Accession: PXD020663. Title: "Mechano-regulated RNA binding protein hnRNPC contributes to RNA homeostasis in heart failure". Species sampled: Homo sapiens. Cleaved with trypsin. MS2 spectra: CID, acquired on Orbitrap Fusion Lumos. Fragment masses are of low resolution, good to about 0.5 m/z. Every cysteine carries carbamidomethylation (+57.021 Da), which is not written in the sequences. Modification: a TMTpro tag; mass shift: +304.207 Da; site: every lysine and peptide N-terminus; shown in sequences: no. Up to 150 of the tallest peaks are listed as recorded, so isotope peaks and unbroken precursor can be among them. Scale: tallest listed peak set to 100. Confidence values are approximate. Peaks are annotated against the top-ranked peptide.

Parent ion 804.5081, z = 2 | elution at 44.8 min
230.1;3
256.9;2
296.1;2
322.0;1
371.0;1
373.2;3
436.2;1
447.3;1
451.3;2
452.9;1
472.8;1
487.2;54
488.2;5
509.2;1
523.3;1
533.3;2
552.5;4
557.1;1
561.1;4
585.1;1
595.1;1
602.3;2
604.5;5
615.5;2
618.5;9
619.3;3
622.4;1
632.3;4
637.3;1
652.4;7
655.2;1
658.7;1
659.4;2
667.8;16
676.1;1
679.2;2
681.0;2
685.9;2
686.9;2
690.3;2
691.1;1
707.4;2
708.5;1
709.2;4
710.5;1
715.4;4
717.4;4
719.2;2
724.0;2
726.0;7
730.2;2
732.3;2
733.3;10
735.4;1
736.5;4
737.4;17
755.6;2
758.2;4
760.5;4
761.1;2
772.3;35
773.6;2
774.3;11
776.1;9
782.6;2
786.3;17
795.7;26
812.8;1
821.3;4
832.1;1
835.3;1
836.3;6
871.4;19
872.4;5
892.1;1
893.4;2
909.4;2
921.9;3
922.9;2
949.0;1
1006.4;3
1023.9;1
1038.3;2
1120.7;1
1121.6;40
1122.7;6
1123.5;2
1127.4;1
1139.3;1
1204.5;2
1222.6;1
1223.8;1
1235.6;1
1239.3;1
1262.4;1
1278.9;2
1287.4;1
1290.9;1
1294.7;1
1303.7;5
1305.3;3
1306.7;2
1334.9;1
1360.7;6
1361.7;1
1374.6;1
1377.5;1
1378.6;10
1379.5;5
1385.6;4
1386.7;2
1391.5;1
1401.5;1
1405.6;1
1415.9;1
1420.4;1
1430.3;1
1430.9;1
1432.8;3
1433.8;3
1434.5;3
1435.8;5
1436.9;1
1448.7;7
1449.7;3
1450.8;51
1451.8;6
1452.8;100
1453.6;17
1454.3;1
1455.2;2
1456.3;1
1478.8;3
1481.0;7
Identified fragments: y3 (373.2) | y4 (487.2) | y6 (715.4) | y7 (772.3) | y8 (871.4) | b1 (737.4) | b3 (893.4) | b5 (1121.6) | b6(2+) (618.5) | b7(2+) (667.8) | b8 (1433.8) | precursor-H2O(2+) (795.7) | y4 M+1 (488.2) | y8 M+1 (872.4) | b5 M+1 (1122.7)
Putative peptide: KVGIDNVVR, 99%
Modifications: only the fixed ones | Elemental formula: C59[13C]14H128N16[15N]4O19 | Cleavages seen: 7 of 8 | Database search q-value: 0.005 | Organism: Homo sapiens | Measured neutral mass: 1607.002 Da | Order taken from the database: I4-D5